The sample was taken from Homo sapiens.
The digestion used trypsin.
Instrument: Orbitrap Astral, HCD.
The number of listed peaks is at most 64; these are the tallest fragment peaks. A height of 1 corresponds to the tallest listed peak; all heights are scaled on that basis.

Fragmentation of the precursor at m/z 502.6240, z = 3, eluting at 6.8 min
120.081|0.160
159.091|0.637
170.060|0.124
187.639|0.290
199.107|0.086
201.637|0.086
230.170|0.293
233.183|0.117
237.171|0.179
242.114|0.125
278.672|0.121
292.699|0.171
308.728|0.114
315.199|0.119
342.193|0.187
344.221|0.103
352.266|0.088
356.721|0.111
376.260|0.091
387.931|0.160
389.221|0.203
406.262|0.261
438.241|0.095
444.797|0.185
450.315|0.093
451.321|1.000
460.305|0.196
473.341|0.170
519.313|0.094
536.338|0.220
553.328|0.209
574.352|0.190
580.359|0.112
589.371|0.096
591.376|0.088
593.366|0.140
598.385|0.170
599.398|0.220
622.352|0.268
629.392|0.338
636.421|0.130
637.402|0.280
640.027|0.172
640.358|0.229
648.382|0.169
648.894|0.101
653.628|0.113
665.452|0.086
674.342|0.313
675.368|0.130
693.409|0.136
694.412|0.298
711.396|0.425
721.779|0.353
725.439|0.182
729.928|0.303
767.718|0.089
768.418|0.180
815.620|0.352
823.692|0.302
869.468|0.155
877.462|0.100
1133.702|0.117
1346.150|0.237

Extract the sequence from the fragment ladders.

Precursor: m/z 502.6240; charge: 3+; neutral mass: 1504.850 Da.

Reading from the C-terminal end, the y series starts at water plus a proton (19.018):
y1 451.321: +432.303 = K(+304.21)
y2 637.402: +186.081 = W
y3 694.412: +57.010 = G
Last y ion to MH+: 811.45 = unidentified residues

From the N-terminus, the b series, with one proton (1.007) as its origin:
b1 406.262: +405.255 = T with the terminal +304.21
b2 553.328: +147.066 = F
b3 640.358: +87.030 = S
b4 711.396: +71.038 = A
b6 869.468: +158.072 = perhaps A + S, or G + T (order unknown)
What remains between the final b ion and the whole peptide (MH+, less water)? 618.38 = perhaps K(+304.21) + W (order unknown)

From b 711.396, y 694.412 and the neutral mass: 101.06 = T

matched_peptide = [TMTpro]-TFSATGWK[TMTpro]; calculated_mass = 1504.854 Da.

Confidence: confident, 99%
Explained peaks:
120.081 Imm-F
159.091 Imm-W
406.262 b1+
451.321 y1+
553.328 b2+
622.352 b3-H2O+
637.402 y2+
640.358 b3+
694.412 y3+
711.396 b4+
869.468 b6+